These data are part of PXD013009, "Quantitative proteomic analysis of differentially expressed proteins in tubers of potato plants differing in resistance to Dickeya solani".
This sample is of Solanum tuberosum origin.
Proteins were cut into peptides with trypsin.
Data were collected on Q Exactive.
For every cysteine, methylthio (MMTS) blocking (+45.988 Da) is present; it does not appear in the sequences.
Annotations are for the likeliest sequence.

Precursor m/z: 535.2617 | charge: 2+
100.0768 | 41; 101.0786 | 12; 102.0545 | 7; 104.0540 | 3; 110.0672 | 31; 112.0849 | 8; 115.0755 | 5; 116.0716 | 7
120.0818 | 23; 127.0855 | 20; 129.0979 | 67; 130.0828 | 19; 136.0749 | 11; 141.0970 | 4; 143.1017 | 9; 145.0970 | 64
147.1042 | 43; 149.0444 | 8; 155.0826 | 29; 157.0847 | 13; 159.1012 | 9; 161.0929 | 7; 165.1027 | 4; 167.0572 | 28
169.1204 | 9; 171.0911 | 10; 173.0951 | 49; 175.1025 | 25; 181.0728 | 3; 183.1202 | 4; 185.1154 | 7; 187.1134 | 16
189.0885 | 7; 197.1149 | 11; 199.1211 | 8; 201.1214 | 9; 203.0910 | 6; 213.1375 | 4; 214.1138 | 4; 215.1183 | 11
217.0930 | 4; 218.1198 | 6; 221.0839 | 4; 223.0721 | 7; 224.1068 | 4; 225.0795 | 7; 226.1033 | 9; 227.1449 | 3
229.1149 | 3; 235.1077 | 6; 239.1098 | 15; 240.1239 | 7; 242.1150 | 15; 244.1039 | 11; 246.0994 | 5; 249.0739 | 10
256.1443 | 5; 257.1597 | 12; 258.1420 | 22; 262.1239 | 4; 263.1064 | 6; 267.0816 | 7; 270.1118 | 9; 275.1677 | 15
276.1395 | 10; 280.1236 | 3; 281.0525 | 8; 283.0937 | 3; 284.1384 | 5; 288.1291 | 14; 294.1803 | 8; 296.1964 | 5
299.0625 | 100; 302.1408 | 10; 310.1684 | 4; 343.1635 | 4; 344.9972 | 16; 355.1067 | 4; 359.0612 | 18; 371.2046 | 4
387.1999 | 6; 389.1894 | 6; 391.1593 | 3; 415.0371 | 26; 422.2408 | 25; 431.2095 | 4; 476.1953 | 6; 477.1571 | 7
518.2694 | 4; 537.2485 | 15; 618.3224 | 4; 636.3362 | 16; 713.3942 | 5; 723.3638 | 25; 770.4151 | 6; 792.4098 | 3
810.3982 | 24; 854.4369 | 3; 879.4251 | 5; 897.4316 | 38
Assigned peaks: 120.08 (immonium F); 145.10 (a2); 155.08 (b2-H2O); 173.10 (b2); 242.12 (b3-H2O); 257.16 (y2-H2O); 258.14 (y2-NH3); 275.17 (y2); 391.16 (internal-DFQ); 422.24 (y3); 618.32 (y5-H2O); 636.34 (y5); 723.36 (y6); 810.40 (y7); 879.43 (y8-H2O); 897.43 (y8)
Best match: ATSSSVDFQK (almost certain)
Modifications: none; Elemental formula: C45H72N12O18; Theoretical neutral mass: 1068.5088 Da; Mass error: +0.1 ppm; Bonds covered: 6 of 9; Neutral mass: 1068.509 Da